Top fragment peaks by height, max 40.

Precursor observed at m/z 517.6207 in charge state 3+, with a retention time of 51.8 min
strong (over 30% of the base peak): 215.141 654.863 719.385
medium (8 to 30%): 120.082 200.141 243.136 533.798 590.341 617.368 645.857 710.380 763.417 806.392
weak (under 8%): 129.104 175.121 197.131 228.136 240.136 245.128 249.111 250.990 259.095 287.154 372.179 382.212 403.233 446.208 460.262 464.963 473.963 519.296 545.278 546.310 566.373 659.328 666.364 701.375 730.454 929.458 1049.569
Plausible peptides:
  LQ[+0.9840]ELFRPFGSISR	0.99
Modified residues: deamidation on Q2 | Elemental formula: C71H111N19O20 | Calculated mass: 1549.8253 Da | Source protein: Eukaryotic translation initiation factor 3 subunit G (EIF3G, O75821) | Organism: Homo sapiens | Observed mass: 1549.840 Da | Order not fixed by the main ion series: G9-S12
Peaks accounted for:
immonium F	120.082
y1	175.121
a2	215.141
b2	243.136
y2-17	245.128
internal-Q[+0.9840]E	259.095
b3	372.179
y7^2+	382.212
y8^2+	460.262
y5	519.296
y9^2+	533.798
internal-ELFR	546.310
y10^2+	590.341
y11-18^2+	645.857
y11^2+	654.863
y6	666.364
y12-18^2+	710.380
y12^2+	719.385
y7	763.417
y9-17	1049.569

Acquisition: The analysed material came from Homo sapiens. Precursor fragmentation: HCD.